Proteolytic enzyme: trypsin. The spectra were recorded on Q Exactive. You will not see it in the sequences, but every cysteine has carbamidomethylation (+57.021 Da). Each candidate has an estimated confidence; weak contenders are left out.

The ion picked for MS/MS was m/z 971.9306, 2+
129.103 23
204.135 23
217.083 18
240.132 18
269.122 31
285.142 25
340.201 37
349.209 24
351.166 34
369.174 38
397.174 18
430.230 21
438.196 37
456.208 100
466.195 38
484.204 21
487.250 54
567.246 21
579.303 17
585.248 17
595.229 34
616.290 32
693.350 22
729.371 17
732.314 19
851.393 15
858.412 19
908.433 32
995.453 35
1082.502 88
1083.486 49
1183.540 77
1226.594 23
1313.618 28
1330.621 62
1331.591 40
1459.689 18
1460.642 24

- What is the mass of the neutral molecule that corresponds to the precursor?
  1941.847 Da, obtained as 2 × (m/z − 1.00728).

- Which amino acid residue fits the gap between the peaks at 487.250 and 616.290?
  The gap is 129.040, which matches glutamate (E), residue mass 129.043.

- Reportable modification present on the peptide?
  Yes. Modification list: oxidation on M6.

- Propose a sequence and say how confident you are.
  GPNVDM[+15.9949]SGPDVEIEGPEGK (0.90)

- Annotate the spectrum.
  129.103 -> y1-H2O+, 204.135 -> y2+, 269.122 -> b3+, 351.166 -> b4-NH3+, 369.174 -> internal-GPDV, 430.230 -> y4+, 466.195 -> b5-NH3+, 487.250 -> y5+, 616.290 -> y6+, 729.371 -> y7+, 858.412 -> y8+, 1226.594 -> y12+, 1313.618 -> y13+, 1460.642 -> y14+

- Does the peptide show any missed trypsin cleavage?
  No missed sites.

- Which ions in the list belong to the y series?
  y2, y4, y5, y6, y7, y8, y12, y13 and y14.

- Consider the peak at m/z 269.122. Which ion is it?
  m/z 269.122 is labelled b3+, which refers to the first 3 residues (GPN), charge 1+.

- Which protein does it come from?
  AHNAK nucleoprotein (Ahnak, A0ABK0LFP9), residues 2236 to 2254.